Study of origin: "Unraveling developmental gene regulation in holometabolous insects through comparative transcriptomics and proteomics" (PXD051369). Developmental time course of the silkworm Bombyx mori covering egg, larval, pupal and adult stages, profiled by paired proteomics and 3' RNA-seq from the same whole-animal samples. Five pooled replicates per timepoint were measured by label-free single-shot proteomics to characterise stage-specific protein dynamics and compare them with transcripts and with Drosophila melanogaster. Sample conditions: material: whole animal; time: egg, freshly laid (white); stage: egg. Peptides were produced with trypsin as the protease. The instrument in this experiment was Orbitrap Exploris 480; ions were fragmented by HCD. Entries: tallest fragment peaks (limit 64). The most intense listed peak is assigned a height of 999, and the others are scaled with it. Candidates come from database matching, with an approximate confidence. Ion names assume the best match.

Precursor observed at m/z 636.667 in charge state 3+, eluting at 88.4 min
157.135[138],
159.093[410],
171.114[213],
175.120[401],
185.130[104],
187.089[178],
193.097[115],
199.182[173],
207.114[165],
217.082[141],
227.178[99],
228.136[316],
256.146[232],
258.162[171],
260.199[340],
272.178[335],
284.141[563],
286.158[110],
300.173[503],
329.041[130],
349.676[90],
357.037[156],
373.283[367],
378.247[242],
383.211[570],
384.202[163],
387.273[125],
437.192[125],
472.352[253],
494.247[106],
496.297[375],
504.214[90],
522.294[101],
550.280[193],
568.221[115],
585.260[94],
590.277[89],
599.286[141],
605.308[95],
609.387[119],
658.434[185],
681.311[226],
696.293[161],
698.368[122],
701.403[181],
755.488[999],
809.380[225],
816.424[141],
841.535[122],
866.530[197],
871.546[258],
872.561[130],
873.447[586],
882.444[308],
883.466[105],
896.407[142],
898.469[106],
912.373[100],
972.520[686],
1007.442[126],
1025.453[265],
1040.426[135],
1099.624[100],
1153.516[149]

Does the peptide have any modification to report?
No.

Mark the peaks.
- 260.199: y2+ +LK
- 373.283: y3+ +L
- 472.352: y4+ +V
- 658.434: y5+ +W
- 755.488: y6+ +P
- 378.247: y6++
- 1099.624: y9+ +SEQ
- 171.114: b2+ +LG
- 550.280: b5+ +NQH
- 809.380: b7+ +MQ
- 896.407: b8+ +S
- 1025.453: b9+ +E
- 1153.516: b10+ +Q
- 1007.442: b9-H2O+
- 383.211: int. PWV
- 437.192: int. GNQH
- 496.297: int. PWVL
- 159.093: W immonium

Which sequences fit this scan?
LGNQHMQSEQPWVLLK
Confidence in the match: 0.99

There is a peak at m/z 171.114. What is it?
mz=171.114; ion=b2+; description=the first 2 residues (LG), charge 1+

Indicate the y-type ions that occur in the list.
y2, y3, y4, y5, y6 and y9.